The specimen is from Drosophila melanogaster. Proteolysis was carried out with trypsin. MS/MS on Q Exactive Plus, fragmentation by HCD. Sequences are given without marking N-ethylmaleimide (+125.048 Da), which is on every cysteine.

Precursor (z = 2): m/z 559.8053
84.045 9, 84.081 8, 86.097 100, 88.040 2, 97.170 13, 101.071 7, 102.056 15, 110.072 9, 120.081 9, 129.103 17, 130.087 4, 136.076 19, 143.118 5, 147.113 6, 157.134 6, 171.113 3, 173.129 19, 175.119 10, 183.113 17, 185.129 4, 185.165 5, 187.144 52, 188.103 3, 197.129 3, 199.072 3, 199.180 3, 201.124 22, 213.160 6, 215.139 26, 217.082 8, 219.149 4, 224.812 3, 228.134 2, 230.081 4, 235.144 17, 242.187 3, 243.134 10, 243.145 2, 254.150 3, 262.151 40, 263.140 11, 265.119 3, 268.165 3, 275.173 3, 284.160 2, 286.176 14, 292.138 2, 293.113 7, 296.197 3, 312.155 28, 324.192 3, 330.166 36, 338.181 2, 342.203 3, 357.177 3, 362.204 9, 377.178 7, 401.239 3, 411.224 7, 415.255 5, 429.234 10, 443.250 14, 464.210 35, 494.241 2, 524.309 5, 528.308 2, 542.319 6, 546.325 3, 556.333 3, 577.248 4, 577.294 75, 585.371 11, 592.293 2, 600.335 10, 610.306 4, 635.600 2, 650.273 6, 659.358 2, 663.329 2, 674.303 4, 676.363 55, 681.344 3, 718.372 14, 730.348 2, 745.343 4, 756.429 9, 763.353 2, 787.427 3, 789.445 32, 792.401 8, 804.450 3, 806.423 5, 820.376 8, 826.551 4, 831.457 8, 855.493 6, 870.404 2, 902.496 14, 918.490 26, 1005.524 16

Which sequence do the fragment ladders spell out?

The uncharged mass of the precursor at m/z 559.8053 (2+) is 1117.596 Da.

y ladder (C-terminus first), start = water + proton (19.018):
y1 175.119: +156.101 = R
y2 262.151: +87.032 = S
y3 377.178: +115.027 = D
y4 464.210: +87.032 = S
y5 577.294: +113.084 = L/I
y6 676.363: +99.069 = V
y7 789.445: +113.082 = L/I
y8 918.490: +129.045 = E
y9 1005.524: +87.034 = S
Subtract the last y ion from the whole peptide (MH+): 113.08 = L/I

Series: b; read from: N-terminus; start: a proton (1.007):
b2 201.124: +200.117 = a mass that would fit L/I + S, or T + V
b3 330.166: +129.042 = E
b4 443.250: +113.084 = L/I
b5 542.319: +99.069 = V

Answer: the peptide is LSELVLSDSR, with calculated mass 1117.598 Da. The steps do not tell L from I, so the letters chosen there are not shown by the ladders.

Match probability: 0.99
Explained peaks: 86.097 imm L/I; 577.294 y5; 676.363 y6; 262.151 y2; 330.166 b3; 464.210 y4; 789.445 y7; 312.155 b3-H2O; 215.139 int. EL-CO; 918.490 y8; 201.124 b2; 173.129 a2; 183.113 b2-H2O; 1005.524 y9; 102.056 imm E; 443.250 b4; 243.134 int. EL; 175.119 y1; 429.234 int. SELV; 84.045 imm E-H2O; 217.082 int. SE; 377.178 y3; 213.160 int. LV; 542.319 b5; 415.255 a4; 185.165 int. LV-CO; 524.309 b5-H2O; 324.192 int. ELV-H2O; 199.072 int. SE-H2O; 342.203 int. ELV; 88.040 imm D